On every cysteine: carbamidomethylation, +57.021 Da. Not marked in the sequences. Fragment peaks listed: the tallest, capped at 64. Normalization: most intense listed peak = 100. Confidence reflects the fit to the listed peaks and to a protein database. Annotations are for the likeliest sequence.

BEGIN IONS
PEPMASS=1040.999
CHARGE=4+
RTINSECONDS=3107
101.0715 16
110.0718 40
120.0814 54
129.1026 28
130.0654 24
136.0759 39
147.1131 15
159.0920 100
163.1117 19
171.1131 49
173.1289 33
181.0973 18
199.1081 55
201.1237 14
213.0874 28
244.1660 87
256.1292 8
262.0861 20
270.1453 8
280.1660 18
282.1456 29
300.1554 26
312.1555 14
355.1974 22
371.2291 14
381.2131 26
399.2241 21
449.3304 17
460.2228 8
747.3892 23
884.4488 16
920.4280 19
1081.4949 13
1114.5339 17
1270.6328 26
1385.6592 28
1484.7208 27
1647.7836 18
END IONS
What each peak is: y1 at 147.1131 | y2 at 244.1660 | y7 at 747.3892 | y8 at 884.4488 | y10 at 1114.5339 | y12 at 1270.6328 | y13 at 1385.6592 | y14 at 1484.7208 | y15 at 1647.7836 | b2 at 199.1081 | b3 at 300.1554 | b4 at 399.2241 | b17²⁺ at 920.4280 | y1-H2O at 129.1026 | y3-H2O at 355.1974 | b2-H2O at 181.0973 | b3-H2O at 282.1456 | b4-H2O at 381.2131 | a2 at 171.1131 | a4 at 371.2291 | int TV-CO at 173.1289 | int TV at 201.1237 | int PD at 213.0874 | int TC at 262.0861 | int PDV at 312.1555 | int VTCV at 460.2228 | imm(Q) at 101.0715 | imm(H) at 110.0718 | imm(F) at 120.0814 | imm(Y) at 136.0759 | imm(W) at 159.0920
Likeliest peptide: TPTVTCVVVDVGHDFPDVQFNWYVDGVETHTATTEPK
Confidence: 90%
Close rivals: -
Mods: only the fixed ones
Formula: C186H274N46O61S
Calculated mass: 4159.9473 Da
Share of listed intensity explained: 90%
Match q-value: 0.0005
Neutral mass: 4159.967 Da
Order not fixed by the main ion series: T1-P2, T5-D17, V18-W22, G26-V27, E28-T29, T31-E35

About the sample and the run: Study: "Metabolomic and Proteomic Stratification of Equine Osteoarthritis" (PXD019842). Species: Equus caballus. Recorded for this sample: material: synovial fluid; extract: native (no depletion). Digestion: trypsin. The data come from Q Exactive.